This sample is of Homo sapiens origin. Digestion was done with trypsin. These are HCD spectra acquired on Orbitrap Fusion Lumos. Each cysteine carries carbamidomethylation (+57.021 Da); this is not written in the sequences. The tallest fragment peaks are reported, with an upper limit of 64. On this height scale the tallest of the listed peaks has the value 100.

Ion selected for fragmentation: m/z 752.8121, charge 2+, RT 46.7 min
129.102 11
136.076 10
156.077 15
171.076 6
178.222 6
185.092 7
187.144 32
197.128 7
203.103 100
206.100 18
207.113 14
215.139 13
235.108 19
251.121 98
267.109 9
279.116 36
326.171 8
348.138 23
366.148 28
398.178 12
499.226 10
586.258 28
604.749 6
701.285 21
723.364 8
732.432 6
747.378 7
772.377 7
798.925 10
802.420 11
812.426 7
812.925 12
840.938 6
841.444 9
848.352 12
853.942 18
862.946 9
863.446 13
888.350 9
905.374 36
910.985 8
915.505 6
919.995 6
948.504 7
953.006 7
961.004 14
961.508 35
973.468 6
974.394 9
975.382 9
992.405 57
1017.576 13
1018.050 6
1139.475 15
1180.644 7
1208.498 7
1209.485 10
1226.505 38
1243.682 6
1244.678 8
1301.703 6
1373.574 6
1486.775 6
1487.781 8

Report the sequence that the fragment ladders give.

The precursor's neutral mass is 1503.610 Da, given m/z 752.8121 and charge 2+.

Series: y; read from: C-terminus; start: water plus a proton (19.018):
y1 156.077: +137.059 = H
y3 398.178: +242.101 = possibly N + Q (order not shown)
y4 499.226: +101.048 = T
y5 586.258: +87.032 = S
y6 701.285: +115.027 = D
y7 848.352: +147.067 = F
y8 905.374: +57.022 = G
y9 992.405: +87.031 = S
y10 1139.475: +147.070 = F
y11 1226.505: +87.030 = S
y12 1373.574: +147.069 = F
Gap between the last y ion and the whole peptide (MH+): 131.04 = M

From the N-terminus, the b series, with one proton (1.007) as its origin:
b2 279.116: +278.109 = possibly D + Y, or F + M (order not shown)
b3 366.148: +87.032 = S

Together the steps give MFSFSGFDST[242.101 Da]H, with each open stretch written as its mass.

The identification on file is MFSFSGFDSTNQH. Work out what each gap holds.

NQ weighs 242.102, for the gap of 242.101.
The whole peptide comes to 1503.609 Da, against 1503.610 measured.

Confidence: 99%
Ion assignments:
156.077	y1 +H
398.178	y3 +NQ
499.226	y4 +T
586.258	y5 +S
701.285	y6 +D
848.352	y7 +F
905.374	y8 +G
992.405	y9 +S
1139.475	y10 +F
1226.505	y11 +S
1373.574	y12 +F
279.116	b2 +MF
366.148	b3 +S
267.109	y2-NH3
888.350	y8-NH3
974.394	y9-H2O
975.382	y9-NH3
1208.498	y11-H2O
1209.485	y11-NH3
604.749	y11-H2O²⁺
348.138	b3-H2O
251.121	a2
207.113	int. FS-CO
235.108	int. FS